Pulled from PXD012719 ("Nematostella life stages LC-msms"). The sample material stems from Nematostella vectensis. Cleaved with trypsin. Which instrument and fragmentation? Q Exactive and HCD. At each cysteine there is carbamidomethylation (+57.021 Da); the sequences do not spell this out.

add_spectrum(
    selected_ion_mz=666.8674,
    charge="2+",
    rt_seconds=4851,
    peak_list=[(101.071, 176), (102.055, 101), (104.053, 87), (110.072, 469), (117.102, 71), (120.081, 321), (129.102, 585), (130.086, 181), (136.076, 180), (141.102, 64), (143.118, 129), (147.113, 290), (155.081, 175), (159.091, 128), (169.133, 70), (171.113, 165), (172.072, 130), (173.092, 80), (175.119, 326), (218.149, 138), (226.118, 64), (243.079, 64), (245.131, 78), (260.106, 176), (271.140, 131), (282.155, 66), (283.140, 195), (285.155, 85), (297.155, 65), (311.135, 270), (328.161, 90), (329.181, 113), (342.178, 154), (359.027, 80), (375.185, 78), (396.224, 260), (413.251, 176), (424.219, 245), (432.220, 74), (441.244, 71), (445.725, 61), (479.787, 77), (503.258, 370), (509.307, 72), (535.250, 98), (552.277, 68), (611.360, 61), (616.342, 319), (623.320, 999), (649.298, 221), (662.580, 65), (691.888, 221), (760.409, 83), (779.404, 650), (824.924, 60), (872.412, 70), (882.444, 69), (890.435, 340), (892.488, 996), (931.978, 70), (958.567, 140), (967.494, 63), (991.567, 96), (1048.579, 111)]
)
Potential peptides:
  LGNGVLYIAQER (99%)
Chemical formula: C59H97N17O18 | Backbone bonds with an ion: 9 of 11 | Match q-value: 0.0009 | Source protein: Methylosome subunit pICln (NEMVEDRAFT_v1g240068, A7RR20) | Residues: 30-41 | Precursor neutral mass: 1331.720 Da
Fragment ions:
mz,ion
101.071,Q immonium
102.055,E immonium
136.076,Y immonium
143.118,a2
171.113,b2
175.119,y1
271.140,NGV internal
285.155,b3
328.161,GNGV internal
342.178,b4
413.251,a5
424.219,b5-NH3
432.220,y3
441.244,b5
503.258,y4
616.342,y5
779.404,y6
892.488,y7
991.567,y8
1048.579,y9